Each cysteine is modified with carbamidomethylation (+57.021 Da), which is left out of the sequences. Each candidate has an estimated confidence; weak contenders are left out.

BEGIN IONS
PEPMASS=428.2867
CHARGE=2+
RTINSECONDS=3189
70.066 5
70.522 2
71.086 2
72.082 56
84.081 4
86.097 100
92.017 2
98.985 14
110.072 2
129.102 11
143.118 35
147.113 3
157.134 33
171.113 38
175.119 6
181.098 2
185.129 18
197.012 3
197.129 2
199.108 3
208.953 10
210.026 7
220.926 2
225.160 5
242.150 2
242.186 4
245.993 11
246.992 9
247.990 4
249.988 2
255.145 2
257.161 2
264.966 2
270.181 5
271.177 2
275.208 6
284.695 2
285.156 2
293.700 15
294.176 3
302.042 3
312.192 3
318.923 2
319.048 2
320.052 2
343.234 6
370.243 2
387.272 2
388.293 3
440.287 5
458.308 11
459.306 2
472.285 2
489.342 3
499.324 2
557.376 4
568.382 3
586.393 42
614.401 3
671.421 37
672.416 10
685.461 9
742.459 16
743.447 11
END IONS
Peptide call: GIVPTIKK - 99%
Modified residues: none
Calculated monoisotopic mass: 854.5589 Da
Explained intensity: 59%
Backbone bonds with an ion: 6 of 7
Precursor neutral mass: 854.559 Da
Residues whose order the peaks leave open: G1-I2
What each peak is: y1 = 147.113, y2 = 275.208, y3 = 388.293, y4 = 489.342, y5 = 586.393, y5++ = 293.700, y6 = 685.461, y6++ = 343.234, b2 = 171.113, b3 = 270.181, y1-H2O = 129.102, y5-H2O = 568.382, y5-H2O++ = 284.695, a2 = 143.118, a3 = 242.186, int(PT-H2O) = 181.098, int(VP) = 197.129, int(PT) = 199.108, int(PTI) = 312.192, int(PTIK) = 440.287, imm(P) = 70.066, imm(V) = 72.082, imm(K-NH3) = 84.081, imm(L/I) = 86.097
Further peaks fit a co-eluting peptide: LAGGVAVIR/2 at m/z 428.27, with y1 = 175.119, b2 = 185.129, b3 = 242.150, y3 = 387.272, y4 = 458.308, y5 = 557.376, y6 = 614.401, y7 = 671.421, y8 = 742.459

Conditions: The peptides come from proteins digested with trypsin. The spectra were recorded on Q Exactive.